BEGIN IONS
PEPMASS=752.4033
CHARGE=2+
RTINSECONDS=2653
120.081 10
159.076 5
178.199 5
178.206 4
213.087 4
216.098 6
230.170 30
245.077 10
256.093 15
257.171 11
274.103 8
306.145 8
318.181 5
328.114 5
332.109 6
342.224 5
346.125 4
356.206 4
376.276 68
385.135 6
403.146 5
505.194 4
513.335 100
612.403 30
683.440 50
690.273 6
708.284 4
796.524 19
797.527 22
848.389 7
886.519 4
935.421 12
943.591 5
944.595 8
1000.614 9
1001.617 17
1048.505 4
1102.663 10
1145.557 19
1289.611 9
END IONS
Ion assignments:
513.335 y2+
376.276 y1+
683.440 y4+
612.403 y3+
230.170 whole tag
796.524 y5+
256.093 b3-H2O+
120.081 imm. F
245.077 DE internal
1000.614 y7+
274.103 b3+
306.145 TGF internal
385.135 b4-H2O+
690.273 b7-H2O+
332.109 SDE internal
318.181 GFI internal
943.591 y6+
403.146 b4+
328.114 DET-H2O internal
159.076 b2+
346.125 DET internal
708.284 b7+
Peptide call: ASDETGFIAVHK[+229.1629]
Conf.: 0.99
Modified residues: a TMT 6/10/11-plex tag on K12
Elemental formula: C64[13C]4H107N16[15N]O21
Calculated mass: 1502.7932 Da
Precursor mass error: -0.8 ppm
Matched intensity: 72%
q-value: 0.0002
Protein: Bifunctional epoxide hydrolase 2 (Ephx2, P34914)
Protein positions: 409-420
Residues the ladder does not order: A1-S2

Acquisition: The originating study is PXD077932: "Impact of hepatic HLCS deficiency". The sample under study is from Mus musculus. Liver lysed in 8 M urea/TEAB, digested with LysC and trypsin, TMT 10-plex labelled, basic pH reverse-phase fractionation into 24 fractions, each run 2 h on Easy nLC 1200 with Orbitrap Fusion Lumos, HCD MS2. The sample: run type: fraction series; material: liver; genotype: Hlcs floxed; time: 24 h fasted; tmt mix: eGFP-injected control and iCre-injected Hlcs liver knockout; fraction: 19. Digest: trypsin. Acquisition: HCD on Orbitrap Fusion Lumos.